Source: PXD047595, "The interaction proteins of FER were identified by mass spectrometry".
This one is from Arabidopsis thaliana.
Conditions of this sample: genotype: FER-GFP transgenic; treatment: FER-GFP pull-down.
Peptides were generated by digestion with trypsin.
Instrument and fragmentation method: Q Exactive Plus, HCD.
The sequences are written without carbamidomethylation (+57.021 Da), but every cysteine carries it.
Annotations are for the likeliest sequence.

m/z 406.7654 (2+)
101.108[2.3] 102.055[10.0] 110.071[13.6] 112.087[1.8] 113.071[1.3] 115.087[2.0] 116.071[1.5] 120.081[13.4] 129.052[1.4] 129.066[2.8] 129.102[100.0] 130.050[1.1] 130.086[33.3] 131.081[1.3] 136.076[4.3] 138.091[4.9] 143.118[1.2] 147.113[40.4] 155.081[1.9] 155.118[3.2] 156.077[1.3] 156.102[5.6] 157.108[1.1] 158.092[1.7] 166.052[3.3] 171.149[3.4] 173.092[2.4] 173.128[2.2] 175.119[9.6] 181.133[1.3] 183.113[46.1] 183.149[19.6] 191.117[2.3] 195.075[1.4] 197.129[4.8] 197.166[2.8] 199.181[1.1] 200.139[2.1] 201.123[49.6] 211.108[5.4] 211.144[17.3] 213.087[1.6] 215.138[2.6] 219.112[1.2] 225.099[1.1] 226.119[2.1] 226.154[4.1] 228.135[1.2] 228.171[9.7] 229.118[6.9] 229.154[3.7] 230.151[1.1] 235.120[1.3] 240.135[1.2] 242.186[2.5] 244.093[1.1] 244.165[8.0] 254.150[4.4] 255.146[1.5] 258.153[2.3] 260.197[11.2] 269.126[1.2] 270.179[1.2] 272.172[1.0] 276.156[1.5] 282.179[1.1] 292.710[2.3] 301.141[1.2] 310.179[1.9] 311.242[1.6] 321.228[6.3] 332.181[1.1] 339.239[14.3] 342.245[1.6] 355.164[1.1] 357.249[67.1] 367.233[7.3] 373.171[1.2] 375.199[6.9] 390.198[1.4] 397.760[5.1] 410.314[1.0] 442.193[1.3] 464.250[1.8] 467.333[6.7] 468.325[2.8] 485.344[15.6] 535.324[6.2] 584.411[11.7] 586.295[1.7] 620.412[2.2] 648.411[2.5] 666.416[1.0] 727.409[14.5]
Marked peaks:
147.113 → y1
260.197 → y2
357.249 → y3
485.344 → y4
584.411 → y5
292.710 → y5(2+)
342.245 → y6(2+)
229.118 → b2
666.416 → b6
129.102 → y1-H2O
130.086 → y1-NH3
242.186 → y2-H2O
339.239 → y3-H2O
467.333 → y4-H2O
211.108 → b2-H2O
310.179 → b3-H2O
535.324 → b5-H2O
648.411 → b6-H2O
102.055 → a1
201.123 → a2
397.760 → prec-H2O(2+)
101.108 → Imm-K
Sequence: EVVKPLK
How sure: very high, 99%
Modified residues: none
Error: -0.6 ppm
Matched intensity: 58%
Bonds covered: 6 of 6
Measured neutral mass: 811.516 Da